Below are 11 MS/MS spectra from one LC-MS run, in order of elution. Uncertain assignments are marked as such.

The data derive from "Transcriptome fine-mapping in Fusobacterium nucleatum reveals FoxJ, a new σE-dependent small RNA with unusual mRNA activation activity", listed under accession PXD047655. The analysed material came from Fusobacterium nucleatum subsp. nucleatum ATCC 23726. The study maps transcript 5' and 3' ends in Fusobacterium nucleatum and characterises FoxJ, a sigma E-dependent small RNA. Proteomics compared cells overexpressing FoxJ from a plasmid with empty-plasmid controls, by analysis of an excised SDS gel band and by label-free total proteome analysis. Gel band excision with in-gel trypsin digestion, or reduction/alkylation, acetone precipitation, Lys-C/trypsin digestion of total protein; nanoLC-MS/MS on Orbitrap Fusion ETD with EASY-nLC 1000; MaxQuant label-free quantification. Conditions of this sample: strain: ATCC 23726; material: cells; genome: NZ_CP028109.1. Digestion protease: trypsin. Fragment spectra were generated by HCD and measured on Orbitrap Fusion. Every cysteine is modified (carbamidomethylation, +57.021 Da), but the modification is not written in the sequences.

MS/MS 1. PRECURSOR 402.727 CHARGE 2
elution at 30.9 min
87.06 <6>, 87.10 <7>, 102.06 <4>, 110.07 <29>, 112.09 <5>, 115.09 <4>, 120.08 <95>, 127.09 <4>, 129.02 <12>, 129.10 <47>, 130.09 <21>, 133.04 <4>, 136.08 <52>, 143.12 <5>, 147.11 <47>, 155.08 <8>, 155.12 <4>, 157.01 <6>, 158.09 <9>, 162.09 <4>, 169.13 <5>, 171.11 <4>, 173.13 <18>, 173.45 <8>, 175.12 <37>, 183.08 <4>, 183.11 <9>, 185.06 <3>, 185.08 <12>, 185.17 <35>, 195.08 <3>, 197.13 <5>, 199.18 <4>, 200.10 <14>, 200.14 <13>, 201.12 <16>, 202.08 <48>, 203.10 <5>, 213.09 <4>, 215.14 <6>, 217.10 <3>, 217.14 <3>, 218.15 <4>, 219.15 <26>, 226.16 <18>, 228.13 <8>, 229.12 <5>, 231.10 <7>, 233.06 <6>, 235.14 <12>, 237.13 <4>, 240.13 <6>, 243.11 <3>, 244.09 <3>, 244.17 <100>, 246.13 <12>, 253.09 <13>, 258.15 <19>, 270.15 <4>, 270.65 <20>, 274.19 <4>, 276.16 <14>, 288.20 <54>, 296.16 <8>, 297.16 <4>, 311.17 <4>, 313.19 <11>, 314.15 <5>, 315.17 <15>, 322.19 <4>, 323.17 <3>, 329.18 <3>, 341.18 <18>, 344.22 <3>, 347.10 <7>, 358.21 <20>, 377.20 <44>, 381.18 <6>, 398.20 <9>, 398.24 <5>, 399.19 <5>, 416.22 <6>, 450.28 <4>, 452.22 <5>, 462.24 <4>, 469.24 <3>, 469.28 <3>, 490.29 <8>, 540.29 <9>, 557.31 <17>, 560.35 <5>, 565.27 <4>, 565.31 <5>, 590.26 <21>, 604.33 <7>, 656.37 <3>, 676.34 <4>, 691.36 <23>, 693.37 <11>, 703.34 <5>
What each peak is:
mz,ion
87.06,N immonium
102.06,E immonium
129.10,y1-H2O
130.09,y1-NH3
147.11,y1
173.13,a2
183.11,b2-H2O
201.12,b2
237.13,y4-NH3²⁺
258.15,y2-H2O
276.16,y2
297.16,b3-H2O
315.17,b3
377.20,y3
490.29,y4
604.33,y5
691.36,y6
Best candidate: ISNITEK (0.90)
Cleavages seen: 6 of 6
Protein: von Willebrand factor type A domain protein (HMPREF0397_0202, D5RAG7)
Organism: Fusobacterium nucleatum
Precursor neutral mass: 803.439 Da

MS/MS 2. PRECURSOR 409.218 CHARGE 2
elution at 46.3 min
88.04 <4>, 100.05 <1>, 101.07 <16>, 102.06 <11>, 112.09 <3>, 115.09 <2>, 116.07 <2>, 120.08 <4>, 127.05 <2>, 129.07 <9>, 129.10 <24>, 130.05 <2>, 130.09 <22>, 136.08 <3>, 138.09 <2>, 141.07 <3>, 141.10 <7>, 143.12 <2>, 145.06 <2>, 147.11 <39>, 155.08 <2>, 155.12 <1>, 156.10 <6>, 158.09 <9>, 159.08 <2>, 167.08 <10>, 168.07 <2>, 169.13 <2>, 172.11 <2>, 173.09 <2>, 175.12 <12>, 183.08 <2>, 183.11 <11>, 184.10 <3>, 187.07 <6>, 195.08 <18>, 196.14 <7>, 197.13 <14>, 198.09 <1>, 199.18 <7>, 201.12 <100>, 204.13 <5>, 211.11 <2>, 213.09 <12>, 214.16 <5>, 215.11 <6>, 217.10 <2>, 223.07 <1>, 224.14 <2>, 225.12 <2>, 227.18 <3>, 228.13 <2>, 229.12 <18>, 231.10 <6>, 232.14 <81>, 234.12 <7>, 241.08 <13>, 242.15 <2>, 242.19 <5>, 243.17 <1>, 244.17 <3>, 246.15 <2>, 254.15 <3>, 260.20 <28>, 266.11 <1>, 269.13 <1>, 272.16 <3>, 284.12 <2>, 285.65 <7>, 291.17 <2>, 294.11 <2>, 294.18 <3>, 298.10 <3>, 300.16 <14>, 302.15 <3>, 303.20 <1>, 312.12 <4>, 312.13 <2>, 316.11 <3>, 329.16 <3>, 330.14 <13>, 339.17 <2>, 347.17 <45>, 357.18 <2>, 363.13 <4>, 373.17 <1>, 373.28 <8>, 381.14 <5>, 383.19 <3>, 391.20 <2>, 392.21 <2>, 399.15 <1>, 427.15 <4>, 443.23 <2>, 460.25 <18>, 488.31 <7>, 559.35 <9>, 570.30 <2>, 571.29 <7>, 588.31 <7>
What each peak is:
mz,ion
88.04,D immonium
102.06,a1
129.10,y1-H2O
130.09,y1-NH3
147.11,y1
231.10,a2
241.08,b2-H2O
242.19,y2-H2O
243.17,y2-NH3
260.20,y2
312.12,b3-H2O
373.28,y3
427.15,b4-H2O
488.31,y4
559.35,y5
Best candidate: EEADILK (0.95)
Cleavages seen: 5 of 6
Protein: Alanine--tRNA ligase (alaS, Q8RFJ8)
Organism: Fusobacterium nucleatum
Precursor neutral mass: 816.421 Da

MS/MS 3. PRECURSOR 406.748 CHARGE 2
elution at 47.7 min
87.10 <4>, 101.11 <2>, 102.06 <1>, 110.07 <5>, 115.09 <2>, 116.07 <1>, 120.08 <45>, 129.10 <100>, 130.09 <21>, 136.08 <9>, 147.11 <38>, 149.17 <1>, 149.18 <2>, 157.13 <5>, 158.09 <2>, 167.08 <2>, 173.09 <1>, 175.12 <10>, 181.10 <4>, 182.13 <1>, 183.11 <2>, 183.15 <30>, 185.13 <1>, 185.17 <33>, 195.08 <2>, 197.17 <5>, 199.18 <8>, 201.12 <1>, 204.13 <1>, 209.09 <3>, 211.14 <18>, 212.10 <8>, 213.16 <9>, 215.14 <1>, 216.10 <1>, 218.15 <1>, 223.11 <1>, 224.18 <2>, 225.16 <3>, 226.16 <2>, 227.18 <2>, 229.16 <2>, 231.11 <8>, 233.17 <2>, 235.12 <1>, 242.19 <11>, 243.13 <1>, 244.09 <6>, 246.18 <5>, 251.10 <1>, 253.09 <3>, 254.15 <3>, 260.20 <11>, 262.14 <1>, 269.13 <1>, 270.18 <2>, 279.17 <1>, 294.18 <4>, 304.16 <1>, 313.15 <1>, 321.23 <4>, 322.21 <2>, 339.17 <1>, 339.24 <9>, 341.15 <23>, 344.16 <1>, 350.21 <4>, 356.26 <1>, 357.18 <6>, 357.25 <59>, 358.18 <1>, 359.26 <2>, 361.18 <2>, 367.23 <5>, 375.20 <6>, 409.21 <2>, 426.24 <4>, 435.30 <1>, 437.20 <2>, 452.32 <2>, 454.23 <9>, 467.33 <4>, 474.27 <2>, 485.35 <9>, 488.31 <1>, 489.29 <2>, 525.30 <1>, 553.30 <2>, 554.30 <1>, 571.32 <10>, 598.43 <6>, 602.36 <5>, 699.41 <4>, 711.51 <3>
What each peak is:
mz,ion
101.11,K immonium
102.06,E immonium
129.10,y1-H2O
130.09,y1-NH3
147.11,y1
183.15,a2
211.14,b2
229.16,y2-NH3
246.18,y2
339.17,int(NEI-H2O)
341.15,int(PNE)
350.21,y6²⁺
357.18,int(NEI)
359.26,y3
426.24,a4
437.20,b4-NH3
454.23,b4
488.31,y4
553.30,int(PNEIV)
602.36,y5
699.41,y6
Best candidate: IPNEIVK (0.90)
Cleavages seen: 6 of 6
Protein: FMN-binding domain protein (HMPREF0397_1354, D5RDR9)
Organism: Fusobacterium nucleatum
Precursor neutral mass: 811.481 Da

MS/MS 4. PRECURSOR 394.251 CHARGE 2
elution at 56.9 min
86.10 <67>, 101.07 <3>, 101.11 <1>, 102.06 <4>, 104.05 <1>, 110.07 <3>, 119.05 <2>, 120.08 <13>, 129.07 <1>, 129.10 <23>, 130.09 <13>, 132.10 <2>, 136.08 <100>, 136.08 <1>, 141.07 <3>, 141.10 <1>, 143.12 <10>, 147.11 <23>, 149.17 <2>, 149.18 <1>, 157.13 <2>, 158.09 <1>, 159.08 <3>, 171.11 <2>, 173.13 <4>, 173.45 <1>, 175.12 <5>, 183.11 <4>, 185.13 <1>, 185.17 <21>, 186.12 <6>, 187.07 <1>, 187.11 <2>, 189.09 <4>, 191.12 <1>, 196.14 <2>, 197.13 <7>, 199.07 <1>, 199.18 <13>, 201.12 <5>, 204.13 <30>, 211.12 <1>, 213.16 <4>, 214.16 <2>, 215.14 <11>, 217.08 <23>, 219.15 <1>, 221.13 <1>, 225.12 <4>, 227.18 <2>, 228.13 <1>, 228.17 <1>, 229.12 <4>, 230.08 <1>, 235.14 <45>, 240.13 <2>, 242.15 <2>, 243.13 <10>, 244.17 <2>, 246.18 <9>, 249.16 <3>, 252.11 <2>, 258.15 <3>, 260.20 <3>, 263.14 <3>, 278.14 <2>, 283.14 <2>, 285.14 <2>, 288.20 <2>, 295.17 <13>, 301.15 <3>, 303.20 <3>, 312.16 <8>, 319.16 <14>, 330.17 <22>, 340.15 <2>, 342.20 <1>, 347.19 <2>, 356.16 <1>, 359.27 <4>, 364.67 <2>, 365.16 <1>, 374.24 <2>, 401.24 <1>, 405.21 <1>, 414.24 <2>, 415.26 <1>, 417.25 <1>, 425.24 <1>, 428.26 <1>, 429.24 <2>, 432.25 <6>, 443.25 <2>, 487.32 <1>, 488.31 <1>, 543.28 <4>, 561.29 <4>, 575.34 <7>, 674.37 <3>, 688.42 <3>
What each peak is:
mz,ion
86.10,L/I immonium
101.11,K immonium
102.06,E immonium
129.10,y1-H2O
130.09,y1-NH3
147.11,y1
185.17,a2
213.16,b2
228.17,y2-H2O
246.18,y2
312.16,int(LSE-H2O)
330.17,int(LSE)
342.20,int(ELV)
359.27,y3
401.24,a4
429.24,b4
443.25,int(LSEL)
488.31,y4
575.34,y5
688.42,y6
Best candidate: VLSELVK (0.90)
Cleavages seen: 6 of 6
Protein: Cyclic nucleotide-binding domain protein (HMPREF0397_1758, D5REX3)
Organism: Fusobacterium nucleatum
Precursor neutral mass: 786.487 Da

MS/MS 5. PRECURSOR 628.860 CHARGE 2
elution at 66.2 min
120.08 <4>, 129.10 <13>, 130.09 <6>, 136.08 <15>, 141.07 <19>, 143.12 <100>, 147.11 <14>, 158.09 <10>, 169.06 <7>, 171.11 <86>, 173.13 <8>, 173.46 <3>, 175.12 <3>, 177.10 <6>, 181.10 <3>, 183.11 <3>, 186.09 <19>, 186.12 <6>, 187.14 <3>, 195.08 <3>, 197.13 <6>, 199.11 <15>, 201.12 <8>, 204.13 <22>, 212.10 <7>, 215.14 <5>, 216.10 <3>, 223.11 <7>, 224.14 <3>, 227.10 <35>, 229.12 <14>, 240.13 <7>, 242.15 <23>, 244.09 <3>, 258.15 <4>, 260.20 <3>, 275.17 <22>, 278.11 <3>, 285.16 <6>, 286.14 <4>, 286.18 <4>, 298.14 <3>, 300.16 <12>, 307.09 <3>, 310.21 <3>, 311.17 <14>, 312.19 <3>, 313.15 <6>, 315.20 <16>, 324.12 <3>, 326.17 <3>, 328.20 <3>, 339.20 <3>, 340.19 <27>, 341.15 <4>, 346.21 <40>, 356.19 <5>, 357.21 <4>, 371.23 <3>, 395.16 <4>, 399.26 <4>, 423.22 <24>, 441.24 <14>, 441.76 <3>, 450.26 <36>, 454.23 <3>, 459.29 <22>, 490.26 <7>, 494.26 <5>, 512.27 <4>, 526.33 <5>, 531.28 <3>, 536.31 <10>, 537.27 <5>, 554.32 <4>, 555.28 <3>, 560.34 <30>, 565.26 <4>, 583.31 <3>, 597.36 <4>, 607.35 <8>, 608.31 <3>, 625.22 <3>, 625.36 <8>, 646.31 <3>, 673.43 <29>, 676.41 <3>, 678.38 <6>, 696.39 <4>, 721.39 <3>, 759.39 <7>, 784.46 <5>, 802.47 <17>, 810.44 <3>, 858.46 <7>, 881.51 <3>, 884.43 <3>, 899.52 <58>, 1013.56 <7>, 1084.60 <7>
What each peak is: no assignments
Best candidate: not identified
Precursor neutral mass: 1255.705 Da
Several fragments fit a peptide of similar m/z: AVANPELTIAAGK (2+, m/z 627.86): y1 147.11, b2 171.11, y2 204.13, b3 242.15, y3 275.17, y4 346.21, b4 356.19, y5 459.29, y6 560.34, y7 673.43, y8 802.47, y9 899.52, y10 1013.56, y11 1084.60

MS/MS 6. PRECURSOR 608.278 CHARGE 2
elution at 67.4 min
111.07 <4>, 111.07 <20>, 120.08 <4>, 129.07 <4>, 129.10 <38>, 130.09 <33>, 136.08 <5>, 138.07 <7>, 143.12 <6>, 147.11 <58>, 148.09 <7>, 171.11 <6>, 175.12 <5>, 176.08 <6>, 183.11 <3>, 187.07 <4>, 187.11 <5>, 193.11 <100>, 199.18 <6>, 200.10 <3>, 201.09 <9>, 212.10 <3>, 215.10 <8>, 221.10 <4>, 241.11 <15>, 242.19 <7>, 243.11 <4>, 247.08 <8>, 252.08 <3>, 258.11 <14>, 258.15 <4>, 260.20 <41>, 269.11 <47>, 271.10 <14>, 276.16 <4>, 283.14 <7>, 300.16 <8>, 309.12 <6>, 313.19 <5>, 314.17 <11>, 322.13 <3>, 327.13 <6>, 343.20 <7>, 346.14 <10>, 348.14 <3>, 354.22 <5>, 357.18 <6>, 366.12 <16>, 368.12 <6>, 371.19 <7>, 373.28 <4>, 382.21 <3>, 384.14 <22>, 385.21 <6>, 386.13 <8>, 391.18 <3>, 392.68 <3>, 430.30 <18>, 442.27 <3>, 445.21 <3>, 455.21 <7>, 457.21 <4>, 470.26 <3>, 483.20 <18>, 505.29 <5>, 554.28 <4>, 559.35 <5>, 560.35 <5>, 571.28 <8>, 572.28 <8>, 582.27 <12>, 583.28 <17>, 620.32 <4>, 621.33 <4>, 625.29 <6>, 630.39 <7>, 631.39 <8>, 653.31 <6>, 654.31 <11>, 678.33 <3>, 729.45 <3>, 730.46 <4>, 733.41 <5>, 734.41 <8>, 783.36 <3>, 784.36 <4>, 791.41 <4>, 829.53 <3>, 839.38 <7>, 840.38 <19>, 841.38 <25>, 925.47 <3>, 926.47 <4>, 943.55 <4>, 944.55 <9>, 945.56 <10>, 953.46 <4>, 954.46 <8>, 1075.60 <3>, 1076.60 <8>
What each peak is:
mz,ion
120.08,F immonium
129.10,y1-H2O
130.09,y1-NH3
147.11,y1
258.15,y2-H2O
276.16,y2
327.13,b3-H2O
391.18,y3
625.29,y5
Best candidate: ESQFVSFDEK (0.30)
Precursor neutral mass: 1214.541 Da

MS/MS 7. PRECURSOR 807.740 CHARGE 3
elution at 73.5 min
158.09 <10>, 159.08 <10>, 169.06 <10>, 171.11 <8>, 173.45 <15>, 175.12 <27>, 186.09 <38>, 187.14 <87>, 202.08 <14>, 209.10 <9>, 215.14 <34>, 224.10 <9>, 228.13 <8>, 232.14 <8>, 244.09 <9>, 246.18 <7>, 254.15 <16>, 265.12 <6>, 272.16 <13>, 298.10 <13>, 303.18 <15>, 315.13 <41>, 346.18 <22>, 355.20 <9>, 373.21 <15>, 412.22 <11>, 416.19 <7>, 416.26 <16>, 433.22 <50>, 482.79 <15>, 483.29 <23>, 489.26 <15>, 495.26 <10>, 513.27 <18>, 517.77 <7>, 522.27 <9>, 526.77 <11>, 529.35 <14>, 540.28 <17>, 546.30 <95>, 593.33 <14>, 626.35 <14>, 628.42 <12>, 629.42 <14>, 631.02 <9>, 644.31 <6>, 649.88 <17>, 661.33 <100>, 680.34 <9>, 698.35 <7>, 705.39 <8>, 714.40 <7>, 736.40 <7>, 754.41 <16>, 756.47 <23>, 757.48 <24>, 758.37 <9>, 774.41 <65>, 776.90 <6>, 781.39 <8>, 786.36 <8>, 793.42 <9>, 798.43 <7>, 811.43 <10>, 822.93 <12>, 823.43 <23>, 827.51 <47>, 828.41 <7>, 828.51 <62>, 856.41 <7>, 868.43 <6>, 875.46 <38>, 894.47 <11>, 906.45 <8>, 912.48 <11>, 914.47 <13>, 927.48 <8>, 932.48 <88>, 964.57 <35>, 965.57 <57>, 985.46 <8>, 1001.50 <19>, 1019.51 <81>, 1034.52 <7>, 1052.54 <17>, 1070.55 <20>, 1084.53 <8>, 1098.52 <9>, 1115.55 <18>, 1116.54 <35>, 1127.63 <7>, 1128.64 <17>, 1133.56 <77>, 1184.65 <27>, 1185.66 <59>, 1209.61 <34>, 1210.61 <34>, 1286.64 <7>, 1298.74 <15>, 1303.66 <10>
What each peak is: no assignments
Best candidate: unknown
Precursor neutral mass: 2420.198 Da
Several fragments fit a peptide of similar m/z: ANELGYHAQVILAGR (2+, m/z 806.44): y1 175.12, b2 186.09, y2 232.14, y3 303.18, b3 315.13, y4 416.26, y5 529.35, y6 628.42, y7 756.47, y8 827.51, y9 964.57, y10 1127.63, y11 1184.65

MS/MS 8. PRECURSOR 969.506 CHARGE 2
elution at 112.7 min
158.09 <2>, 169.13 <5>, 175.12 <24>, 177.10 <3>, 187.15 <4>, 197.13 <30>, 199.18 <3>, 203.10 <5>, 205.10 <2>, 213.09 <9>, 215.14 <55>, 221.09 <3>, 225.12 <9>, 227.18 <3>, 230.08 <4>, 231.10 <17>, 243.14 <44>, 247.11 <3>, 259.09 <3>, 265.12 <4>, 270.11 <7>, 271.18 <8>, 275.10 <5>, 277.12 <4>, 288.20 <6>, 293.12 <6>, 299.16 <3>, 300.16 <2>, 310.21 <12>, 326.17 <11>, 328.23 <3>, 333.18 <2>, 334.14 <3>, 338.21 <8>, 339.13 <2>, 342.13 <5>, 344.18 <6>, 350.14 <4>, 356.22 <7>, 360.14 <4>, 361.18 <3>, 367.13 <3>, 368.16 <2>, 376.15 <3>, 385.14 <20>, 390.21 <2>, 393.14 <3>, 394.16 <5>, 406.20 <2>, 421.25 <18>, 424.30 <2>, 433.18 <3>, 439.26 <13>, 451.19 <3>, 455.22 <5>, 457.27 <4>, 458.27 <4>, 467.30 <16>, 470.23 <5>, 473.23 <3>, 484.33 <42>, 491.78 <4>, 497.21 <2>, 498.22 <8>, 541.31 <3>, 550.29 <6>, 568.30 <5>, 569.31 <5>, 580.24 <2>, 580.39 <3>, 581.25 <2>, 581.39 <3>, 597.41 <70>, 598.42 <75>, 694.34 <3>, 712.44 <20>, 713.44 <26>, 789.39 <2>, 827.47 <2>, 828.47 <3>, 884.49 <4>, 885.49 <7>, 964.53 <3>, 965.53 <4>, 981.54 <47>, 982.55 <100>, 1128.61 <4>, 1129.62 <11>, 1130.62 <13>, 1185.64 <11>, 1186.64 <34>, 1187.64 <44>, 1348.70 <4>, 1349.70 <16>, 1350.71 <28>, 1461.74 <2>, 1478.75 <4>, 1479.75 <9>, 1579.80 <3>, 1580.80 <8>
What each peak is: no assignments
Best candidate: unassigned
Precursor neutral mass: 1936.997 Da

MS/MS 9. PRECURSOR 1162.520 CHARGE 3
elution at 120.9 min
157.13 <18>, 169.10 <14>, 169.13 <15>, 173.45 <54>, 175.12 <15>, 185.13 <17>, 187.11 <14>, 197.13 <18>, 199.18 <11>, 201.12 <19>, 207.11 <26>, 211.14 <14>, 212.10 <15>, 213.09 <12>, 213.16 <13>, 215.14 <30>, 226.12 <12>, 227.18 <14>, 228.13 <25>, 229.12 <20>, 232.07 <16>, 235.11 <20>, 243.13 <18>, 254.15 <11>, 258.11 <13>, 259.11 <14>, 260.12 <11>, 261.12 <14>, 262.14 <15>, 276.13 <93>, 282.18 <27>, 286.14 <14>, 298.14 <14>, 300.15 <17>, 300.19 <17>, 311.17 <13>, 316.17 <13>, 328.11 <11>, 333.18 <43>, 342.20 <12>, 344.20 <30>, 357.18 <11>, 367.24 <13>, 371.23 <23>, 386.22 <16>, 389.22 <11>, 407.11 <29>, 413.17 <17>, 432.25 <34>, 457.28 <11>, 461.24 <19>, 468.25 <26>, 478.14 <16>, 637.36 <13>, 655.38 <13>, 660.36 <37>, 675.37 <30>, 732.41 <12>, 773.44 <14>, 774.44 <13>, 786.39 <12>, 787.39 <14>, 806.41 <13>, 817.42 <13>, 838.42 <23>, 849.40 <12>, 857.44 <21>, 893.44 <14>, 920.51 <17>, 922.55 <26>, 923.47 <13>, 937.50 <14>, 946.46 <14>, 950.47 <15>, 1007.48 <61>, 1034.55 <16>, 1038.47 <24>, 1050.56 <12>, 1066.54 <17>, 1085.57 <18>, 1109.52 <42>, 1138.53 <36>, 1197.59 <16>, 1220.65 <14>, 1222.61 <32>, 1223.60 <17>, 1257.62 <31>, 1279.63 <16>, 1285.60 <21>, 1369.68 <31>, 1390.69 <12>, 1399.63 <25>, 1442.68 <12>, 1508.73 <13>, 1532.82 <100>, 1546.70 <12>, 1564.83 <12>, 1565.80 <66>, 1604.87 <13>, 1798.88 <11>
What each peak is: no assignments
Best candidate: unknown
Precursor neutral mass: 3484.538 Da

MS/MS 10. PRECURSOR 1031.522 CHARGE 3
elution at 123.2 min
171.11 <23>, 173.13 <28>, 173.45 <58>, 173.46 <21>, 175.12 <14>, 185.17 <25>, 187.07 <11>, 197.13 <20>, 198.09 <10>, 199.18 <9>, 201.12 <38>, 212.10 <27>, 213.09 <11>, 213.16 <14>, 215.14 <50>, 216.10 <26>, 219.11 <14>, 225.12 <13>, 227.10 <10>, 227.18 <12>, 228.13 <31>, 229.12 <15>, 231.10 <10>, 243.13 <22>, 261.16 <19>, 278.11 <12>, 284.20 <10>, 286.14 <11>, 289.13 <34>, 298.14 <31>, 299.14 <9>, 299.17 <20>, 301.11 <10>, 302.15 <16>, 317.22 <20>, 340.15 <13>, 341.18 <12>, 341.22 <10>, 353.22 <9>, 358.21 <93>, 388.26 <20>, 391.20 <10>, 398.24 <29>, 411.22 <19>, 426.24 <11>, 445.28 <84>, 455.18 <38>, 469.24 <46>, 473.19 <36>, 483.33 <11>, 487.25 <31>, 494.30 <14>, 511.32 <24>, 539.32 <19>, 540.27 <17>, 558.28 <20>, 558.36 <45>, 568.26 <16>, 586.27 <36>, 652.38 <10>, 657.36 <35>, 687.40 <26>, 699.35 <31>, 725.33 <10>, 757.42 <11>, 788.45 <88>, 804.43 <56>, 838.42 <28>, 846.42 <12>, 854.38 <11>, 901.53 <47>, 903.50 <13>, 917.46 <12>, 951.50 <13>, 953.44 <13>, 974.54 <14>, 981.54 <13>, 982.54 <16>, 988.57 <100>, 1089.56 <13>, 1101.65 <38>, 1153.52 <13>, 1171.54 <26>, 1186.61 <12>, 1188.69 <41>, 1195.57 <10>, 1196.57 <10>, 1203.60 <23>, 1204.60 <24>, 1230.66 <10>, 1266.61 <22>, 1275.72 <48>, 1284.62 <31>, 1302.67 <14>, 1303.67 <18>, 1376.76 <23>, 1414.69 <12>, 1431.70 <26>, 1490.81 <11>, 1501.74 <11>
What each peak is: no assignments
Best candidate: unassigned
Precursor neutral mass: 3091.544 Da

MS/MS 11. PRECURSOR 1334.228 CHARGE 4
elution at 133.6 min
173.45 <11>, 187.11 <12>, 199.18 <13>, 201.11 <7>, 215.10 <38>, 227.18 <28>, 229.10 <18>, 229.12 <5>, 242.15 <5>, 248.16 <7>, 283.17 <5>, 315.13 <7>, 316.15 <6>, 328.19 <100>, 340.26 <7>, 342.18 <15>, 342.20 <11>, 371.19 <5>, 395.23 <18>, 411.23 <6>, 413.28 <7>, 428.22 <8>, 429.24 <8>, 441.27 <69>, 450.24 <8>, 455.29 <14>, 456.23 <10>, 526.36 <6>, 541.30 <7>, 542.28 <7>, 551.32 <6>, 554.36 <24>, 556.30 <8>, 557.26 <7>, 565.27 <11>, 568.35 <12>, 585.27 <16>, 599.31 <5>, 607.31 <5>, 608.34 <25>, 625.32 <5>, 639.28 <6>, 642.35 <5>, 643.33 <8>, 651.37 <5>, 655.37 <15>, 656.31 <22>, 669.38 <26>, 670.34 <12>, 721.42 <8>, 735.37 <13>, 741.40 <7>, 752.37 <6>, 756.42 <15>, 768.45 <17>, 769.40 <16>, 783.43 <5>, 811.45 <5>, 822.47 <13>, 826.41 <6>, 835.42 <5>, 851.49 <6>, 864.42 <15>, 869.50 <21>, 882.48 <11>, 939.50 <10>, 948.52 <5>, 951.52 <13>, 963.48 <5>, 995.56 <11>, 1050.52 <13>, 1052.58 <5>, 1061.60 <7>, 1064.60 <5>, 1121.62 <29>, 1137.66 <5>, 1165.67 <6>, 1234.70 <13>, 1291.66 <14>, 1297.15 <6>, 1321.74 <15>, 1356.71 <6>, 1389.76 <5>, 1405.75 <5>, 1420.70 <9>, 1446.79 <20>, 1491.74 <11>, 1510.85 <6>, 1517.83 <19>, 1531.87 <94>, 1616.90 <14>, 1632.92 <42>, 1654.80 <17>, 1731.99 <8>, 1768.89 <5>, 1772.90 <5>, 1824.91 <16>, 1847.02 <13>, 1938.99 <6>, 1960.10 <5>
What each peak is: no assignments
Best candidate: none found
Precursor neutral mass: 5332.883 Da